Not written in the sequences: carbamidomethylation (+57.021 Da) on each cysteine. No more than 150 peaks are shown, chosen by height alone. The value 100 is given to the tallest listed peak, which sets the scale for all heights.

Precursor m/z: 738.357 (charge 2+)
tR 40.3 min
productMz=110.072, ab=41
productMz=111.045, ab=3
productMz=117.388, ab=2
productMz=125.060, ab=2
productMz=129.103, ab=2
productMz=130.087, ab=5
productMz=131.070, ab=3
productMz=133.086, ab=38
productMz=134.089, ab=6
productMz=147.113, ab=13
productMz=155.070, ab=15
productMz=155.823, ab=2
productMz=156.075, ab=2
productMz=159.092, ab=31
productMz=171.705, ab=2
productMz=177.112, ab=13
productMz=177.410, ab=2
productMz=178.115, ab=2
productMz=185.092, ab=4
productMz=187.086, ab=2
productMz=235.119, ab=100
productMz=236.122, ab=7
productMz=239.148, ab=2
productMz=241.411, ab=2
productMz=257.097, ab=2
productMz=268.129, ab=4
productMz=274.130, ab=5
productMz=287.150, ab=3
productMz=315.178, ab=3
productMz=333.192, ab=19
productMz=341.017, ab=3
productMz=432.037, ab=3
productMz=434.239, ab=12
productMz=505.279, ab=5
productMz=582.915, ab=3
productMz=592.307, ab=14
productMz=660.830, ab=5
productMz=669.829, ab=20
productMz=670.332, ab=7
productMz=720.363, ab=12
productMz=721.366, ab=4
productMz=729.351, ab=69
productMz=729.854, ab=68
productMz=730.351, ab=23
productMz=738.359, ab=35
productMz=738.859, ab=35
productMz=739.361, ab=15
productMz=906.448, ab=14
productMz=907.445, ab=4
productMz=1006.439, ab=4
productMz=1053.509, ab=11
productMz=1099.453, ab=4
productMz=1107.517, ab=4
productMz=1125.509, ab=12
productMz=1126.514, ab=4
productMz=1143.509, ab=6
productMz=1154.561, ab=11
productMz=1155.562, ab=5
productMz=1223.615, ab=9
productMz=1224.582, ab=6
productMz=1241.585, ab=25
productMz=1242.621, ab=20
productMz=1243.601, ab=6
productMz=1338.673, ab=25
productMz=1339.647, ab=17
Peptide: HPSTFWQSATWK
Probability: 99%
Lower-ranked matches: -
Intensity explained: 75% | Cleavages seen: 11 of 11 | Protein: Netrin-G1 (NTNG1, Q9Y2I2) | Location: 113-124 | Order not shown by the fragments: none
Ions assigned: y1 = 147.113 | y2 = 333.192 | y3 = 434.239 | y4 = 505.279 | y5 = 592.307 | y6 = 720.363 | y7 = 906.448 | y8 = 1053.509 | y9 = 1154.561 | y10 = 1241.585 | y11 2+ = 669.829 | b2 = 235.119 | b10 = 1143.509 | y1-H2O = 129.103 | y1-NH3 = 130.087 | y10-NH3 = 1224.582 | y11-H2O 2+ = 660.830 | b10-H2O = 1125.509 | precursor-H2O 2+ = 729.351 | precursor 2+ = 738.359 | int PS = 185.092 | imm. H = 110.072 | imm. W = 159.092 | b2 isotope = 236.122 | y11 2+ isotope = 670.332 | y6 isotope = 721.366 | precursor-H2O 2+ isotope = 729.854 | precursor-H2O 2+ 2nd isotope = 730.351 | precursor 2+ isotope = 738.859 | precursor 2+ 2nd isotope = 739.361 | y7 isotope = 907.445 | b10-H2O isotope = 1126.514 | y9 isotope = 1155.562

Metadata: The sample was prepared from Homo sapiens. Proteolysis: trypsin. How were the ions fragmented? By HCD.